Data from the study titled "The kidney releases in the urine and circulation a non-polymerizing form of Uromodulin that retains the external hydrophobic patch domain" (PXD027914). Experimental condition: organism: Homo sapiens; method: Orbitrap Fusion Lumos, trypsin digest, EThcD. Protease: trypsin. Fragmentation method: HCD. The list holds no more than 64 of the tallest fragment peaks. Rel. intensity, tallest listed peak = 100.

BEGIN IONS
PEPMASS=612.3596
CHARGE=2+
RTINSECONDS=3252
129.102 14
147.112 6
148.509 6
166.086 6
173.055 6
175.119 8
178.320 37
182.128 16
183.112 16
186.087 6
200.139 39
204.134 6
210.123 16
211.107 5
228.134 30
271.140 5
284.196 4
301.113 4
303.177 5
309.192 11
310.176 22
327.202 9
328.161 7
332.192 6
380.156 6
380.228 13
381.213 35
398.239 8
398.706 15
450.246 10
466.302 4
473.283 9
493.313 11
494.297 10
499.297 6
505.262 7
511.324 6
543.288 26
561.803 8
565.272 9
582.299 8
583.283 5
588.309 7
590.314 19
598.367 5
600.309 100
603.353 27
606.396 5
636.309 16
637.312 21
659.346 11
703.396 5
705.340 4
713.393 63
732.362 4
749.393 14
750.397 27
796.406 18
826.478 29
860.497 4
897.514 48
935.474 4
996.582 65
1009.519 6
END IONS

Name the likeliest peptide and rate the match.
QVVALIGPNGAGK
Assignment confidence: 99%

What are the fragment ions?
147.11 = y1+, 204.13 = y2+, 332.19 = y4+, 543.29 = y6+, 600.31 = y7+, 713.39 = y8+, 826.48 = y9+, 897.51 = y10+, 996.58 = y11+, 228.13 = b2+, 327.20 = b3+, 398.24 = b4+, 511.32 = b5+, 129.10 = y1-H2O+, 583.28 = y7-NH3+, 210.12 = b2-H2O+, 211.11 = b2-NH3+, 309.19 = b3-H2O+, 310.18 = b3-NH3+, 380.23 = b4-H2O+, 381.21 = b4-NH3+, 493.31 = b5-H2O+, 494.30 = b5-NH3+, 606.40 = b6-H2O+, 200.14 = a2+, 603.35 = prec-H2O++, 186.09 = int. GAG, 284.20 = int. VAL
Likely co-fragmented peptide: GDDGQLADFAGR (2+, m/z 611.28): 173.06 = b2+, 175.12 = y1+, 303.18 = y3+, 450.25 = y4+, 565.27 = y5+, 636.31 = y6+, 749.39 = y7+